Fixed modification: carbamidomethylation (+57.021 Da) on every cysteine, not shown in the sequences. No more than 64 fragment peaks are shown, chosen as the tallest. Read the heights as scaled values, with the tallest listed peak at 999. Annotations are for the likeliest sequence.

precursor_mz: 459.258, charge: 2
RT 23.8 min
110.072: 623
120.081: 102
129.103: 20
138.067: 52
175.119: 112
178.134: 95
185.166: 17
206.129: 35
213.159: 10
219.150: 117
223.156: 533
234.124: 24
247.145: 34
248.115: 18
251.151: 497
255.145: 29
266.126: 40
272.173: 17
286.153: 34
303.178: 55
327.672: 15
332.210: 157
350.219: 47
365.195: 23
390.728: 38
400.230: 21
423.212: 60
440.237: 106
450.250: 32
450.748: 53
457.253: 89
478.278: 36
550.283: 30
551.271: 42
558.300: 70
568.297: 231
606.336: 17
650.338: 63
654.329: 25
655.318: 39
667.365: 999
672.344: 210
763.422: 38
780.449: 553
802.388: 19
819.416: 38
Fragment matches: y1 +R = 175.119, y2 +Q = 303.178, y3 +H = 440.237, y4 +Q = 568.297, y5 +V = 667.365, y6 +L = 780.449, y6²⁺ = 390.728, b2 +HL = 251.151, b3 +V = 350.219, b4 +Q = 478.278, y2-NH3 = 286.153, y3-NH3 = 423.212, y4-H2O = 550.283, y4-NH3 = 551.271, y5-NH3 = 650.338, y6-NH3 = 763.422, b3-H2O = 332.210, a2 = 223.156, p-H2O²⁺ = 450.250, p-NH3²⁺ = 450.748, internal-LV-CO = 185.166, internal-LV = 213.159, internal-QH = 266.126, internal-VQH = 365.195, immonium H = 110.072
Top hit: HLVQHQR
P(correct): 99%
Could also be: -
Modifications: none; Matched intensity: 80%; Bond coverage: 6 of 6; Neutral mass: 916.501 Da

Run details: Biological source: Homo sapiens. MS/MS fragmentation: HCD.